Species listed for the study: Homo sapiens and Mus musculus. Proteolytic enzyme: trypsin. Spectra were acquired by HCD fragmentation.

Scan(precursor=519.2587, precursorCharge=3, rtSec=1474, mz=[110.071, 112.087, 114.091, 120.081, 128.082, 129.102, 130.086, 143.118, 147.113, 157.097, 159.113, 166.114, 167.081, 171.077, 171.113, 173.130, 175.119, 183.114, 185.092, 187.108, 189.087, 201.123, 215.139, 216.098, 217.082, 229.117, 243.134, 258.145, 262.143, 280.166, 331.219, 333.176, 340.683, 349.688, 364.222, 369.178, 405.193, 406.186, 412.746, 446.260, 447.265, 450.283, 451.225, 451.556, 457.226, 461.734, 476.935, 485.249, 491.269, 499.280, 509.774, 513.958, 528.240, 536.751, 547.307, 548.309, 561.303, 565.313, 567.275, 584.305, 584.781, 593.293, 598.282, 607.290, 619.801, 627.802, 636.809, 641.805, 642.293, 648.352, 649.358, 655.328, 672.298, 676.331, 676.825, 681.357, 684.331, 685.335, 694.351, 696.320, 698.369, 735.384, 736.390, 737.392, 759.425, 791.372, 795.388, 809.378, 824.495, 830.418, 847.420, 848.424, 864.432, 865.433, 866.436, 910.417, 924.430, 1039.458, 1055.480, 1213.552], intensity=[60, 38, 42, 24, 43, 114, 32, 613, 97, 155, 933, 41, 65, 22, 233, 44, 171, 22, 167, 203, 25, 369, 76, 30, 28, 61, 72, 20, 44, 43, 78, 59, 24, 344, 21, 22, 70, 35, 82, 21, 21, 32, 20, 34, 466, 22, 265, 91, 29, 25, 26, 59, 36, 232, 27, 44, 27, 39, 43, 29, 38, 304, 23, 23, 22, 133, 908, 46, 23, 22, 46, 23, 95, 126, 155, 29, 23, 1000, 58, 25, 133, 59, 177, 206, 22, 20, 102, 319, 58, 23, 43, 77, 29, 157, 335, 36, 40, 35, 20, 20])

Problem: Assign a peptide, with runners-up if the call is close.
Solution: SVPSLCGVDHTERR
Confidence: 99%

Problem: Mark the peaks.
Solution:
- 110.071: immonium H
- 112.087: immonium R-NH3
- 129.102: int. GV-CO
- 157.097: int. GV
- 159.113: a2
- 166.114: y2++
- 167.081: int. PS-H2O
- 173.130: int. SL-CO
- 175.119: y1
- 183.114: int. SL-H2O
- 185.092: int. PS
- 187.108: b2
- 201.123: int. SL
- 331.219: y2
- 340.683: y5-H2O++
- 349.688: y5++
- 457.226: y12+++
- 485.249: y8++
- 528.240: y9-NH3++
- 536.751: y9++
- 584.781: y10-NH3++
- 593.293: y10++
- 627.802: y11-H2O++
- 636.809: y11++
- 676.331: y12-H2O++
- 676.825: y12-NH3++
- 685.335: y12++
- 698.369: y5
- 795.388: y6-H2O